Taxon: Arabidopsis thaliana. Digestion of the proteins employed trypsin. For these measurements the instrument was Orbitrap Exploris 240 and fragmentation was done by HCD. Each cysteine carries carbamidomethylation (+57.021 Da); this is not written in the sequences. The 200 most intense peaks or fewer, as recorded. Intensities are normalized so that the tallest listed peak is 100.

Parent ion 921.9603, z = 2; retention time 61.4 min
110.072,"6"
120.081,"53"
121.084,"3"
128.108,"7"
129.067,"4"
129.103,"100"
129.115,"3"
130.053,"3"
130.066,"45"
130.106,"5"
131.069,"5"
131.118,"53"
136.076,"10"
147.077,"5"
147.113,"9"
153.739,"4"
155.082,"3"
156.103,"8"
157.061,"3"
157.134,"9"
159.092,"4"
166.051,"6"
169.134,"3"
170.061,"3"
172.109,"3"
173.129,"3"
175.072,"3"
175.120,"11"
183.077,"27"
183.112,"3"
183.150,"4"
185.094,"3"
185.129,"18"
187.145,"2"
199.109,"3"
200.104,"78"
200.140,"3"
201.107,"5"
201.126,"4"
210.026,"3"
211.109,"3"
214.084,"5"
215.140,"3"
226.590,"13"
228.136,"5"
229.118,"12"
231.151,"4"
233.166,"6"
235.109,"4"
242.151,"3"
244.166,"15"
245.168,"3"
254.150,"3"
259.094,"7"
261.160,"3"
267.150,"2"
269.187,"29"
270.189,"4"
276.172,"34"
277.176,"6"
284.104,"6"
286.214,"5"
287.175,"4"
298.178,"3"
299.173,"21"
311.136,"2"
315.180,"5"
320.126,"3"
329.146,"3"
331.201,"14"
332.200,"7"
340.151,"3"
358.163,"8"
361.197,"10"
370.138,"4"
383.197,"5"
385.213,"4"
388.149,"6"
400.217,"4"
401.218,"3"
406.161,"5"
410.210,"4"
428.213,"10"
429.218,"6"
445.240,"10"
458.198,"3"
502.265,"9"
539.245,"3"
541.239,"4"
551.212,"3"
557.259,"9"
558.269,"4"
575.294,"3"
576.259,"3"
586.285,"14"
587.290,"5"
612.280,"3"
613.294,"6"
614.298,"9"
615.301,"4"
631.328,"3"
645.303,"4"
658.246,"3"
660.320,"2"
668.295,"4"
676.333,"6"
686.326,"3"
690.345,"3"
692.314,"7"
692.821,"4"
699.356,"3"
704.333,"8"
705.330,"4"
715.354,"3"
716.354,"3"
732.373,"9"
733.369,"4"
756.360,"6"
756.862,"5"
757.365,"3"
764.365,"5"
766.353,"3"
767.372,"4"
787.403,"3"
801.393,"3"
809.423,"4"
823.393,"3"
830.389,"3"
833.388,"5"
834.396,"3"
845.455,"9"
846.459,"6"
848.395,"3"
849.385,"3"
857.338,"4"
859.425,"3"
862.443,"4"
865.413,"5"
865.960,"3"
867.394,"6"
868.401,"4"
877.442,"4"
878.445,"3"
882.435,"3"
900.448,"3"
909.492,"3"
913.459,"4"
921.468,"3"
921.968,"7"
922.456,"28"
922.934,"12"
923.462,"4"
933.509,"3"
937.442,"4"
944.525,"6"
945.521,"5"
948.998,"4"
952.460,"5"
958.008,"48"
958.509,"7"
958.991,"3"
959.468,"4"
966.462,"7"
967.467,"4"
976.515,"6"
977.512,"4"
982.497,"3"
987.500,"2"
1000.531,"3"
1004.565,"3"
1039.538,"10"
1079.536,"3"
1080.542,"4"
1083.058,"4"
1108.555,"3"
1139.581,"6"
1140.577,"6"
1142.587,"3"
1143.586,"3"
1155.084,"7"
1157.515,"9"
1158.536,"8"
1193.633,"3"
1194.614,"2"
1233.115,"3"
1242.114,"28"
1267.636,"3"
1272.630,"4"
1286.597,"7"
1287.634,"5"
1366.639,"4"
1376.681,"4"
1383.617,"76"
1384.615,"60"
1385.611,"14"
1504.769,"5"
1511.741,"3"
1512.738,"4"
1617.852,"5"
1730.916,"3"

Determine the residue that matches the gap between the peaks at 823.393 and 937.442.
The residue mass of asparagine (N) is 114.043, which matches the gap of 114.049.

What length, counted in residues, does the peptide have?
14 residues long.

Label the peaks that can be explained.
y1 (175.120), y2 (361.197), y4 (676.333), y5 (823.393), y6 (937.442), y8 (1157.515), y10 (1383.617), y10²⁺ (692.314), y11²⁺ (756.360), y13²⁺ (865.413), b2 (185.129), b10-H2O²⁺ (575.294), a2 (157.134), imm(F) (120.081), imm(R) (129.115), imm(Y) (136.076), imm(W) (159.092), imm(F) iso1 (121.084), y10²⁺ iso1 (692.821), y11²⁺ iso1 (756.862), y11²⁺ iso2 (757.365), y10 iso1 (1384.615), y10 iso2 (1385.611)

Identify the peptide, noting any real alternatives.
LAFKPEGYNFWEWR, probability 99%

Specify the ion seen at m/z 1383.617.
The peak at m/z 1383.617 is y10: the last 10 residues (PEGYNFWEWR), charge 1+.

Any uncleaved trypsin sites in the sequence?
Zero missed sites.